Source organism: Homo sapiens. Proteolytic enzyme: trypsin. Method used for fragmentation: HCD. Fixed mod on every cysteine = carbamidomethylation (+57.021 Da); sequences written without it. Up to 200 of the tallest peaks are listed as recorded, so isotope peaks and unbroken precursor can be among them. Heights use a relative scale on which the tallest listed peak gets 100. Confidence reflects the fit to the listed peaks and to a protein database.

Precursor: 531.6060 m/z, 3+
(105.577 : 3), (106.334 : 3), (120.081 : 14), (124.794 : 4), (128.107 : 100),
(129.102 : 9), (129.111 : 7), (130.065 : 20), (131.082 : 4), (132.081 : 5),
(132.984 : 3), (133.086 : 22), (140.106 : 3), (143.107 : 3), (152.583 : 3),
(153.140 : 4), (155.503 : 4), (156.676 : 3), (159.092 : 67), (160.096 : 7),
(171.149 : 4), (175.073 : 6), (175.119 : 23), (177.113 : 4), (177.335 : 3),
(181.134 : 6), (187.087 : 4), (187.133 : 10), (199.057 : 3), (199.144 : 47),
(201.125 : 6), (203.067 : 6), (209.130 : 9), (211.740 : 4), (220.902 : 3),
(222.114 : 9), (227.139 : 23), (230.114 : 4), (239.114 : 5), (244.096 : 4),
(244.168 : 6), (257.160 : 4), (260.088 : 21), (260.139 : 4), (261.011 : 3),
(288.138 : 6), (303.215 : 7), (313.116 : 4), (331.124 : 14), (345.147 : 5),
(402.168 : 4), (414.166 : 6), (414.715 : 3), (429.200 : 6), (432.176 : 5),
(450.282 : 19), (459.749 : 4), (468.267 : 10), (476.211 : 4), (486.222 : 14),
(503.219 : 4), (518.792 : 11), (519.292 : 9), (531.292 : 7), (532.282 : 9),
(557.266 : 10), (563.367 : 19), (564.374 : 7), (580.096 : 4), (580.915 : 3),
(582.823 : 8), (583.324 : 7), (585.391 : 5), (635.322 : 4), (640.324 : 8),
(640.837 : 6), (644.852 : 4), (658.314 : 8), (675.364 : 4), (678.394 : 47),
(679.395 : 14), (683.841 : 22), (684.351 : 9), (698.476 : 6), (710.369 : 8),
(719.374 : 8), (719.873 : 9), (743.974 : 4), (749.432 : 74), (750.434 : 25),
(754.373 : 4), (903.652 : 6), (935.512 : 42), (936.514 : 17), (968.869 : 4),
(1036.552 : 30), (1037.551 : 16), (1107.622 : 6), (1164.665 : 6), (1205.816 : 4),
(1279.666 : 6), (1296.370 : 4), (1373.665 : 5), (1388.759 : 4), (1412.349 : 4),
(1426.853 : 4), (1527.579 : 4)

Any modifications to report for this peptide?
Yes. Modification list: acetylation on the N-terminus.

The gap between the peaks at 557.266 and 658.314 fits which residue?
A difference of 101.048 is observed; it matches threonine (T), residue mass 101.048.

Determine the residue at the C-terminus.
R (arginine).

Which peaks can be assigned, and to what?
mz,ion
175.119,y1 +R
303.215,y2 +K
450.282,y3 +F
563.367,y4 +I
678.394,y5 +D
749.432,y6 +A
935.512,y7 +W
468.267,y7++
1036.552,y8 +T
518.792,y8++
582.823,y10++ +GA
1279.666,y11 +D
640.324,y11++
683.841,y12++ +S
719.374,y13++ +A
227.139,b2 +[Acetyl]-LA
429.200,b4 +SD
486.222,b5 +G
557.266,b6 +A
658.314,b7 +T
459.749,y7-NH3++
710.369,y13-H2O++
209.130,b2-H2O
128.107,a1
199.144,a2
175.073,int(SD-CO)
203.067,int(SD)
230.114,int(GAT)
244.096,int(DGA)
260.088,int(SDG)
331.124,int(ASDG)
120.081,F immonium
159.092,W immonium
129.111,a1 isotope
160.096,W immonium isotope
519.292,y8++ isotope
564.374,y4 isotope
583.324,y10++ isotope
679.395,y5 isotope
719.873,y13++ isotope
750.434,y6 isotope
936.514,y7 isotope
1037.551,y8 isotope

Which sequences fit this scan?
[Acetyl]-LASDGATWADIFKR, very high, 99%

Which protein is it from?
Putative phospholipase B-like 2 (PLBD2, Q8NHP8), residues 355 to 368.

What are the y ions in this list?
y1, y2, y3, y4, y5, y6, y7, y8, y10, y11, y12 and y13.